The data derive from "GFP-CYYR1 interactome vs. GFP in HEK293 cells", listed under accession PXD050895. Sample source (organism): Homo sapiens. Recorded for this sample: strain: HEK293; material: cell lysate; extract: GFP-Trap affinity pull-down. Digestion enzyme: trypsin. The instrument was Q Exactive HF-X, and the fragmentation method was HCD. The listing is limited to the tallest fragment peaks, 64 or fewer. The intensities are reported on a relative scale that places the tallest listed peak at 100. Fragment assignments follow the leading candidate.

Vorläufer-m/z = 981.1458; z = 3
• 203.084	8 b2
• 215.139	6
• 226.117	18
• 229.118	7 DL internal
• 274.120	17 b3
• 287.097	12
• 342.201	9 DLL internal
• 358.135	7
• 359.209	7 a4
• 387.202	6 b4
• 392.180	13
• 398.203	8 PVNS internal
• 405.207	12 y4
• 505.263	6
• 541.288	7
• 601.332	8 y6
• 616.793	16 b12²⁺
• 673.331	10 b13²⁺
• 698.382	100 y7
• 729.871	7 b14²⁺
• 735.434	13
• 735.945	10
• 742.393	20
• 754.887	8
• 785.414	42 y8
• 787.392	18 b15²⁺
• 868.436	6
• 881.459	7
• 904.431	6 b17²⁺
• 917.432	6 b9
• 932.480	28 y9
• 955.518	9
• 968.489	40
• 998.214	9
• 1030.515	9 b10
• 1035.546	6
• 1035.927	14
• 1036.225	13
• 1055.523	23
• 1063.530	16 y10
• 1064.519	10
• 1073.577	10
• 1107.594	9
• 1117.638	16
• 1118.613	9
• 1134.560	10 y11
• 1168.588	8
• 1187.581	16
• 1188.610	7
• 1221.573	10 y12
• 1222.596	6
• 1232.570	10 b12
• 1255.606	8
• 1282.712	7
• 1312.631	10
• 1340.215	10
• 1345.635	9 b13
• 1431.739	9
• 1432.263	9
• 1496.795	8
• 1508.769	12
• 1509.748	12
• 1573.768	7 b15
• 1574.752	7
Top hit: MAAIGTDKELSDLLDFSAMFSPPVNSGK
Estimated probability: 99%
Other candidates: none
Precursor error: -3.2 ppm; Share of listed intensity explained: 47%; Protein match: Transcription factor 12 (TCF12, Q99081); Observed mass: 2940.416 Da; Residues the ladder does not order: M1-A2, G5-E9, S11-D12, P23-V24, N25-K28